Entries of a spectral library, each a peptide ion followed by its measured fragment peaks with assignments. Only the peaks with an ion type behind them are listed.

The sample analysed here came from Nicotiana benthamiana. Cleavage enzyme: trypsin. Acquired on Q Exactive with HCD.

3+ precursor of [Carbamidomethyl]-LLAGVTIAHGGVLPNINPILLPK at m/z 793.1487
(211.14; 4) [internal LP] (212.10; 8) [internal PN] (244.16; 30) [y2]
(256.20; 100) [a2] (284.20; 30) [b2] (324.23; 7) [internal PIL]
(325.19; 7) [internal LPN] (355.23; 9) [b3] (357.25; 9) [y3]
(412.26; 5) [b4] (438.27; 5) [internal LPNI] (439.23; 9) [internal PNIN]
(470.33; 5) [y4] (559.85; 7) [y10(2+)] (680.47; 11) [y6]
(791.48; 6) [y15(2+)] (1012.11; 10) [y20(2+)] (1047.62; 31) [y21(2+)]
(1104.16; 8) [y22(2+)] (1118.69; 30) [y10] (1146.66; 10) [b12]
(1231.77; 8) [y11] (1259.74; 13) [b13] (1444.89; 10) [y14]
(1581.95; 5) [y15]
Match confidence: highly likely

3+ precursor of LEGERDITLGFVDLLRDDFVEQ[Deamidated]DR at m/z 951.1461
(175.12; 86) [y1] (290.14; 40) [y2] (419.19; 17) [y3]
(700.32; 20) [b6] (703.85; 100) [y11(2+)] (794.36; 45) [y6]
(870.43; 89) [y22(3+)] (909.39; 15) [y7] (913.44; 14) [y23(3+)]
(914.49; 14) [b16(2+)] (945.14; 37) [precursor-18(3+)] (972.00; 25) [b17(2+)]
(1020.00; 17) [y17(2+)] (1024.42; 16) [y8] (1029.52; 82) [b18(2+)]
(1076.54; 25) [y18(2+)] (1084.57; 10) [b10] (1134.06; 20) [y19(2+)]
(1152.58; 14) [b20(2+)] (1203.61; 13) [y20-17(2+)] (1217.11; 32) [b21(2+)]
(1281.65; 33) [b22(2+)] (1296.63; 14) [y22-17(2+)] (1339.15; 90) [b23(2+)]
(1445.71; 74) [b13]
Match confidence: almost certain

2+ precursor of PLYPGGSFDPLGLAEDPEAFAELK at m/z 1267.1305
(183.15; 25) [a2] (211.14; 55) [b2] (212.10; 6) [internal PGG]
(260.20; 19) [y2] (374.21; 29) [b3] (460.28; 12) [y4]
(471.26; 6) [b4] (561.23; 83) [internal PGGSFD] (607.35; 13) [y5]
(645.29; 7) [internal PEAFAE] (672.34; 8) [b7] (678.38; 12) [y6]
(791.41; 6) [y15-18(2+)] (904.47; 100) [y8] (934.43; 48) [b9]
(1019.50; 14) [y9] (1080.53; 56) [y21(2+)] (1148.54; 13) [y10]
(1162.06; 24) [y22(2+)] (1201.59; 6) [b12] (1219.58; 33) [y11]
(1332.67; 10) [y12] (1389.68; 24) [y13] (1599.82; 89) [y15]
(1629.76; 21) [b16] (1714.86; 14) [y16] (2160.03; 26) [y21]
Match confidence: almost certain